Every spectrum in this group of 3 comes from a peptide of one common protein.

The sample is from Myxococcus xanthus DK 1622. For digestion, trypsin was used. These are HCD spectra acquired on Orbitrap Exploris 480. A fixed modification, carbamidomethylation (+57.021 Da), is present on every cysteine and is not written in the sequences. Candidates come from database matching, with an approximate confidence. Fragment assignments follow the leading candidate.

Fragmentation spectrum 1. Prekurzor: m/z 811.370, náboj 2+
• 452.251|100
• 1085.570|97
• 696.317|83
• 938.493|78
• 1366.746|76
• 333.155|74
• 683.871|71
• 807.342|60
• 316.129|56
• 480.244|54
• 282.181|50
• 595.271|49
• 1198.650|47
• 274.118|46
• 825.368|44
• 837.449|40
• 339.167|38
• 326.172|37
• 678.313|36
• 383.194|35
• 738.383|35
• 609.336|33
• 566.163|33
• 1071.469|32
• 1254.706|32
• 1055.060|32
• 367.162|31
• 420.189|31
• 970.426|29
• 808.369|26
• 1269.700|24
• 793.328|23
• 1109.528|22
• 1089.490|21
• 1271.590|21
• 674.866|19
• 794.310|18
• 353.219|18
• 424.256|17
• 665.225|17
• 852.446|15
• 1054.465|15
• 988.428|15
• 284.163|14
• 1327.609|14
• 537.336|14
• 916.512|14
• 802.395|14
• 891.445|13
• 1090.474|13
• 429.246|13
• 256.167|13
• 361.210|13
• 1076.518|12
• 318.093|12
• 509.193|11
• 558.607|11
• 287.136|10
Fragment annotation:
316.129,y2-NH3
326.172,internal PLD
333.155,y2
339.167,a4
367.162,b4
383.194,internal GPLD
420.189,y3
452.251,a5
480.244,b5
509.193,internal DTEY
595.271,b6
678.313,b7-H2O
696.317,b7
807.342,b8-H2O
825.368,b8
970.426,b9-H2O
988.428,b9
1071.469,b10-H2O
1089.490,b10
1271.590,b12-H2O
Proposed peptide: [Gln->pyro-Glu]-QTGPLDTEYTLSWQ
Posterior probability: 99%
Lower-ranked matches: none found
Further peaks fit a co-eluting peptide: AALPALFTVEYSLAR [z=2] - b3 256.167, b4 353.219, b5 424.256, y5 609.336, y6 738.383, y7 837.449, y8 938.493, y9 1085.570, y10 1198.650, y12 1366.746

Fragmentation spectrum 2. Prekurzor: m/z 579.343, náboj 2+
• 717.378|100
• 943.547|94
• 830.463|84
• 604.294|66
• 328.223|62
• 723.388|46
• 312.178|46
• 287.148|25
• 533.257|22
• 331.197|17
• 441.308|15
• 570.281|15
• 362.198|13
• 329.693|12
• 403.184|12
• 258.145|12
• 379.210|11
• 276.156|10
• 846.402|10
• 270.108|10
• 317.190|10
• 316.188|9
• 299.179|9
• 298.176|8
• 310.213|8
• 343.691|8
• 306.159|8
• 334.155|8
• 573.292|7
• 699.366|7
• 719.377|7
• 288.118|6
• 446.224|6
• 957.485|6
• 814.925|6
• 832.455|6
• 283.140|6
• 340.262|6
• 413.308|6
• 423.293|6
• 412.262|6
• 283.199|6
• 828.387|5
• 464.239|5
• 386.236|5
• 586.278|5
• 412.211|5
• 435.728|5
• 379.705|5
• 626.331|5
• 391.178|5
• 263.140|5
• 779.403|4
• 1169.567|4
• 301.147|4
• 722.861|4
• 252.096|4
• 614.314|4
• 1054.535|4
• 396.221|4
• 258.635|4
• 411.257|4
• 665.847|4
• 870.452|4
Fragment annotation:
310.213,b3-H2O
328.223,b3
331.197,y3
340.262,internal LLL
423.293,b4-H2O
441.308,b4
446.224,y4
533.257,y5
586.278,y6-H2O
604.294,y6
699.366,y7-H2O
717.378,y7
830.463,y8
943.547,y9
Proposed peptide: TLLLLASDSPK
Posterior probability: 99%
Lower-ranked matches: none found

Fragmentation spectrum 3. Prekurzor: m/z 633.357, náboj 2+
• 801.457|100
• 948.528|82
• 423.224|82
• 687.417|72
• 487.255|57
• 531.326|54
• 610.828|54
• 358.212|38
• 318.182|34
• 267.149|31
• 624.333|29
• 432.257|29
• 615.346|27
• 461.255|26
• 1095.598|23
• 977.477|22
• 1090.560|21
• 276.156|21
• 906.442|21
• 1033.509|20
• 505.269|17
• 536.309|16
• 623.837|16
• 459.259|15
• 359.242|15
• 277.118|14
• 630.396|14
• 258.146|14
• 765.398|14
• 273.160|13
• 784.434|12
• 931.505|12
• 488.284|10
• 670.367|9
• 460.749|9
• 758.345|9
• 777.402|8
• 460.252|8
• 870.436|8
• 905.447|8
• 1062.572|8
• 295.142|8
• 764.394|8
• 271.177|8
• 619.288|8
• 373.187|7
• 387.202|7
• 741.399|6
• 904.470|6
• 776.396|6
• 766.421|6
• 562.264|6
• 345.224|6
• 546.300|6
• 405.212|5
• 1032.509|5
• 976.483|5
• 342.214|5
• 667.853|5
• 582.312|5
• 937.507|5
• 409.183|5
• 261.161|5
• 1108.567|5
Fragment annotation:
258.146,internal VSA
318.182,b3
345.224,y3
432.257,y4
531.326,y5
562.264,b5-NH3
619.288,b6-NH3
630.396,y6
687.417,y7
784.434,y8-NH3
801.457,y8
931.505,y9-NH3
948.528,y9
1095.598,y10
Proposed peptide: GLFFNGVVSAVR
Posterior probability: 90%
Lower-ranked matches: none found

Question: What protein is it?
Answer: TIGR02265 family protein (MXAN_7352, Q1CVW3).

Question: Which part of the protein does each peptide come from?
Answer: GLFFNGVVSAVR (27-38), TLLLLASDSPK (110-120), QTGPLDTEYTLSWQ (185-198).

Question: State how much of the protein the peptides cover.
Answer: The coverage comes to 37 of 198 residues, or 19%.